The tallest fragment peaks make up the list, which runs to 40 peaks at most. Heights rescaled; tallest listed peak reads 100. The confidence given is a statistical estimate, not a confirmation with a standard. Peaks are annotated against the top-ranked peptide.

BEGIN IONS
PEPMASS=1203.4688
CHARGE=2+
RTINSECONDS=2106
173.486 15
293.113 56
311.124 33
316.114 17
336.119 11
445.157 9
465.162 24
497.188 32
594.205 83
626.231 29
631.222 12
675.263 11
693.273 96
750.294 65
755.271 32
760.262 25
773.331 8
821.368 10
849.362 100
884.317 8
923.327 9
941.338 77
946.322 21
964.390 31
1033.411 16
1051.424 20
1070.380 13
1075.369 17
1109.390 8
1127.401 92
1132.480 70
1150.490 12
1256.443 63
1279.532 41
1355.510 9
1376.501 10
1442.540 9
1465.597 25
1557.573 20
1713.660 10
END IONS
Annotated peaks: 311.124: y2+ +EY | 497.188: y4+ +GE | 626.231: y5+ +E | 755.271: y6+ +E | 884.317: y7+ +E | 941.338: y8+ +G | 1070.380: y9+ +E | 1127.401: y10+ +G | 1256.443: y11+ +E | 1355.510: y12+ +V | 1442.540: y13+ +S | 1557.573: y14+ +D | 1713.660: y16+ +GV | 336.119: b2+ +D[Carbamidomethyl]Y | 465.162: b3+ +E | 594.205: b4+ +E | 693.273: b5+ +V | 750.294: b6+ +G | 849.362: b7+ +V | 964.390: b8+ +D | 1051.424: b9+ +S | 1150.490: b10+ +V | 1279.532: b11+ +E | 1465.597: b13+ +GE | 293.113: y2-H2O+ | 923.327: y8-H2O+ | 1109.390: y10-H2O+ | 675.263: b5-H2O+ | 1033.411: b9-H2O+ | 1132.480: b10-H2O+ | 821.368: a7+ | 316.114: int. EGE | 445.157: int. EGEE
Suggested sequence: D[Carbamidomethyl]YEEVGVDSVEGEGEEEGEEY
Estimated confidence: very low, 30%
Next best: [Carbamidomethyl]-DYEEVGVDSVEGEGEEEGEEY (very low, 20%); DYE[Carbamidomethyl]EVGVDSVEGEGEEEGEEY (very low, 5%)
The doubt is over which residue is modified.

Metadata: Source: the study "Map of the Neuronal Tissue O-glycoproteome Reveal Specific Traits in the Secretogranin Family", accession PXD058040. The sample comes from Homo sapiens. Conditions of this sample: strain: SH-SY5Y; material: conditioned culture medium (secretome); genotype: wild type; medium: serum-free RPMI. Digestion enzyme: trypsin. For these measurements the instrument was Orbitrap Fusion and fragmentation was done by HCD.